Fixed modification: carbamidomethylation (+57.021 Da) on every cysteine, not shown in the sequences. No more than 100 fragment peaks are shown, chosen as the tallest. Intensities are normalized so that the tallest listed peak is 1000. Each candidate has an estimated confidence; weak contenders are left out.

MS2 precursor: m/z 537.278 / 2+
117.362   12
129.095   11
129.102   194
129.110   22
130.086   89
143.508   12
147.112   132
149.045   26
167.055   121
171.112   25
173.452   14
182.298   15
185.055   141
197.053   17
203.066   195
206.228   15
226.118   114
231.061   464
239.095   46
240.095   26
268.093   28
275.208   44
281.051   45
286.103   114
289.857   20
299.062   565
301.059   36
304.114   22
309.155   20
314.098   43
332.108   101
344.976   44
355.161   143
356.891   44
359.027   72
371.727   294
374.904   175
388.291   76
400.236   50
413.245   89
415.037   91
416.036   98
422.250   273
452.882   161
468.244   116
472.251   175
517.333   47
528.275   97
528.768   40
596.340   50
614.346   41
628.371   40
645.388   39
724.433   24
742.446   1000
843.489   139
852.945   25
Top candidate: DDTPQELKK
Confidence: very high
Modified residues: none
Measured neutral mass: 1072.541 Da
Fragment matches:
y1-H2O: 129.102
y1-NH3: 130.086
y1: 147.112
a2: 203.066
int(PQ): 226.118
b2: 231.061
y2: 275.208
a3: 304.114
b3-H2O: 314.098
b3: 332.108
int(PQE): 355.161
y6 2+: 371.727
y3: 388.291
y7-H2O 2+: 413.245
y7 2+: 422.250
int(PQEL): 468.244
y4: 517.333
precursor-H2O 2+: 528.275
precursor-NH3 2+: 528.768
int(PQELK): 596.340
y5-NH3: 628.371
y5: 645.388
y6-H2O: 724.433
y6: 742.446
y7: 843.489

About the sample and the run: Sampled organism(s): Homo sapiens. Spectra were acquired by HCD fragmentation.